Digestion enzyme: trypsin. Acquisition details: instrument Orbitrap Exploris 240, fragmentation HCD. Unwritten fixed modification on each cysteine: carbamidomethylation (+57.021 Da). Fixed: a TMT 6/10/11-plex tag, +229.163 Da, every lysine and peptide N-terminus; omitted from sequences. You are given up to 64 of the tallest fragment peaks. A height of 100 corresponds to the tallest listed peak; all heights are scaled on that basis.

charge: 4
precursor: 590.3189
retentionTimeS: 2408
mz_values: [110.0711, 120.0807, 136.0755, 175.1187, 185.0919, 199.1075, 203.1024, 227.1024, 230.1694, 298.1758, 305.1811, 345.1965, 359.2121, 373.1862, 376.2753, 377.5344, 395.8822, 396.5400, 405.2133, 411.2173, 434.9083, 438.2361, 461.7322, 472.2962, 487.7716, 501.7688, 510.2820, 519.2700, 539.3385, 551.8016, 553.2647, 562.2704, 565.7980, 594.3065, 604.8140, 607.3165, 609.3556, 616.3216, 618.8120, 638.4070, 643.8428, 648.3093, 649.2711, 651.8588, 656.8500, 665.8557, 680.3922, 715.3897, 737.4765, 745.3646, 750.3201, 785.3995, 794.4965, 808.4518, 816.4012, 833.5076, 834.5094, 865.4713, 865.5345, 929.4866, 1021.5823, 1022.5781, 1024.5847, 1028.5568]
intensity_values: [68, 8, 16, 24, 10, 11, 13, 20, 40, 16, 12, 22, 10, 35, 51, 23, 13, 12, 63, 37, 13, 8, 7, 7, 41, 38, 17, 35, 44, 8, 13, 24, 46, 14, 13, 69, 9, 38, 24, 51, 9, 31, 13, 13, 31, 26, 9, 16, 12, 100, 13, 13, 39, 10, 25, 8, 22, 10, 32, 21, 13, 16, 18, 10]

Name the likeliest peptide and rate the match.
ELHAQGHQTVVLAPEVNMR
Confidence: confident, 99%

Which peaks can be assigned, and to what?
y1: 175.1187
y4: 519.2700
y5: 648.3093
y6: 745.3646
y6 2+: 373.1862
y7: 816.4012
y8: 929.4866
y9: 1028.5568
b1: 359.2121
b2: 472.2962
b3: 609.3556
b3 2+: 305.1811
b4: 680.3922
b5: 808.4518
b6: 865.4713
b7 2+: 501.7688
b8 2+: 565.7980
b8 3+: 377.5344
b9 2+: 616.3216
b9 3+: 411.2173
b10 2+: 665.8557
b11 2+: 715.3897
b9-H2O 2+: 607.3165
b10-H2O 2+: 656.8500
int(PE-CO): 199.1075
int(PE): 227.1024
immonium H: 110.0711
intact tag: 230.1694

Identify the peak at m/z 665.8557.
m/z 665.8557: b10 2+, the first 10 residues (ELHAQGHQTV), charge 2+.

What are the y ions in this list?
y1, y4, y5, y6, y7, y8 and y9.